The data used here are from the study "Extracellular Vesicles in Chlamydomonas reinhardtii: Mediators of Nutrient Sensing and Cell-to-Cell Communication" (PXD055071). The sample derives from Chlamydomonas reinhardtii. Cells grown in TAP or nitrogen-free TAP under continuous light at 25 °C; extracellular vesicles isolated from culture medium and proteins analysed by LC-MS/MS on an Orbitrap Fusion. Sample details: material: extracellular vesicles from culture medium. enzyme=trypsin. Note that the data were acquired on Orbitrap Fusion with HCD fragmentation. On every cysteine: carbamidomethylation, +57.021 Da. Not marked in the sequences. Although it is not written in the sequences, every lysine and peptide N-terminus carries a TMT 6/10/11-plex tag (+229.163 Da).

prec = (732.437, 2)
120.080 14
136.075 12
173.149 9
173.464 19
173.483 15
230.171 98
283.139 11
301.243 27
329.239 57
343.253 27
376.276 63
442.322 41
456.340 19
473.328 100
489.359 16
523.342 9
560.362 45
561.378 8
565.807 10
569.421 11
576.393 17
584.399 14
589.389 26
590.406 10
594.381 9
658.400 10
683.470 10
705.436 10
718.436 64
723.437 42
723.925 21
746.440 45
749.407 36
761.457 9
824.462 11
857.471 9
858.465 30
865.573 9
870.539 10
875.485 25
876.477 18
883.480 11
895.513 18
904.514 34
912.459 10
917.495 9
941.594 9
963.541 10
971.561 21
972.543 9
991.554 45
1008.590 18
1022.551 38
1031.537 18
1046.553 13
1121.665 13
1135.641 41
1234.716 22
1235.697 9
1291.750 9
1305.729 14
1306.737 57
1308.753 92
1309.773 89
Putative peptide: VLFEWSPK
Probability: 0.99
Not ruled out: none close
Modified residues: only the fixed ones
Formula: C66[13C]8H112N12[15N]2O16
Calculated monoisotopic mass: 1462.8590 Da
Cleavages seen: 7 of 7
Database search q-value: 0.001
Neutral mass: 1462.859 Da
Stretches of unproven order: none
Assignments: y(1) = 376.276 | y(2) = 473.328 | y(3) = 560.362 | y(4) = 746.440 | y(5) = 875.485 | y(6) = 1022.551 | y(7) = 1135.641 | b(1) = 329.239 | b(2) = 442.322 | b(3) = 589.389 | b(4) = 718.436 | b(5) = 904.514 | b(6) = 991.554 | y(5)-H2O = 857.471 | y(5)-NH3 = 858.465 | a(1) = 301.243 | precursor-H2O^2 = 723.437 | precursor-NH3^2 = 723.925 | immonium F = 120.080 | whole tag = 230.171